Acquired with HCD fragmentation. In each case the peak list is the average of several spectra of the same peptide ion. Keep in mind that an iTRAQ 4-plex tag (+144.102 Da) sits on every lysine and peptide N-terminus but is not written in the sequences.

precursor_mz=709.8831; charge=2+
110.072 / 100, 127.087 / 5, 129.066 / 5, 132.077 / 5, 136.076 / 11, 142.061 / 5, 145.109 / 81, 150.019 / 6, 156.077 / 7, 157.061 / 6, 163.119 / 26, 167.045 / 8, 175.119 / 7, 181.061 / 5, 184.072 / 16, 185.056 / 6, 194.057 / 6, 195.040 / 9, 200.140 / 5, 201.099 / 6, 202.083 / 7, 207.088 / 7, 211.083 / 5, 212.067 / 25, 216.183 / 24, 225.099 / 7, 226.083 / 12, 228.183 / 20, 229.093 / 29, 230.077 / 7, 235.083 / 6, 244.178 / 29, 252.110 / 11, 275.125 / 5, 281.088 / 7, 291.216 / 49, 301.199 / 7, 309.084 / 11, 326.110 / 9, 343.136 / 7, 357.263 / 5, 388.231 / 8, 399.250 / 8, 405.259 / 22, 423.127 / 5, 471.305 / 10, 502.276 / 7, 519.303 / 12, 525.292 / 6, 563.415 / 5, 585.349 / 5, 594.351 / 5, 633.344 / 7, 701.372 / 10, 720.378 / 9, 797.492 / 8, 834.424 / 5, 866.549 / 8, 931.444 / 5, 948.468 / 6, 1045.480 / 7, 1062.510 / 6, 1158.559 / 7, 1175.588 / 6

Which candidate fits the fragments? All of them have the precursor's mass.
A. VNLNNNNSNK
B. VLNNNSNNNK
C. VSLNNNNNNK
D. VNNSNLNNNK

Which one? B, VLNNNSNNNK. For the b and y ions, the match counts are 9 for A, 13 for B, 6 for C and 6 for D.

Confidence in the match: 0.99
Explained peaks: 145.109 tag ion | 216.183 a1 | 244.178 b1 | 291.216 y1 | 343.136 internal-NNN | 357.263 b2 | 388.231 y2-NH3 | 405.259 y2 | 471.305 b3 | 502.276 y3-NH3 | 519.303 y3 | 585.349 b4 | 633.344 y4 | 701.372 parent-NH3 2+ | 720.378 y5 | 834.424 y6 | 931.444 y7-NH3 | 948.468 y7 | 1045.480 y8-NH3 | 1062.510 y8 | 1158.559 y9-NH3 | 1175.588 y9